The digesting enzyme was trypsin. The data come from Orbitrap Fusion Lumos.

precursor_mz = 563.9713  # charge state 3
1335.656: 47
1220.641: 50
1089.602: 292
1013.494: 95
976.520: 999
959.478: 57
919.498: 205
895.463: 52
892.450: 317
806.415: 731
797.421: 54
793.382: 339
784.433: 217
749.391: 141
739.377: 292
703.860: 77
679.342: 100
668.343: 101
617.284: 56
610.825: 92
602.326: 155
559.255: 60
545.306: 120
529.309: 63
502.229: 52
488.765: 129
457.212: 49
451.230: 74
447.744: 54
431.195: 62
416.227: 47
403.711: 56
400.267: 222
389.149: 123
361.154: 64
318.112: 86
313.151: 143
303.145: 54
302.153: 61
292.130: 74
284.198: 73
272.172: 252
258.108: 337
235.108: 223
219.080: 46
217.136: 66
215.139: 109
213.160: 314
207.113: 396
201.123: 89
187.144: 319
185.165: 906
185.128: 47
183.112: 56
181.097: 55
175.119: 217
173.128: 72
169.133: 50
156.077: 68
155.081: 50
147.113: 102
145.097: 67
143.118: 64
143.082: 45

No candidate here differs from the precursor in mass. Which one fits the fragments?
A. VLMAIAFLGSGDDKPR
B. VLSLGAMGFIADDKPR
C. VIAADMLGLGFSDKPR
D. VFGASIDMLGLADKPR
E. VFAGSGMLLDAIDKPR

Candidate C, VIAADMLGLGFSDKPR. Compare the matched b and y ions: 5 for A, 5 for B, 19 for C, 3 for D and 3 for E.

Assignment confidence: 0.99
Peak assignments:
175.119,y1
272.172,y2
400.267,y3
602.326,y5
749.391,y6
806.415,y7
403.711,y7++
919.498,y8
976.520,y9
488.765,y9++
1089.602,y10
545.306,y10++
1220.641,y11
610.825,y11++
668.343,y12++
703.860,y13++
739.377,y14++
213.160,b2
284.198,b3
185.165,a2
143.082,internal AA
185.128,internal IA
207.113,internal FS-CO
235.108,internal FS
258.108,internal AAD
292.130,internal GFS
302.153,internal MLG
318.112,internal ADM
389.149,internal AADM
431.195,internal ADML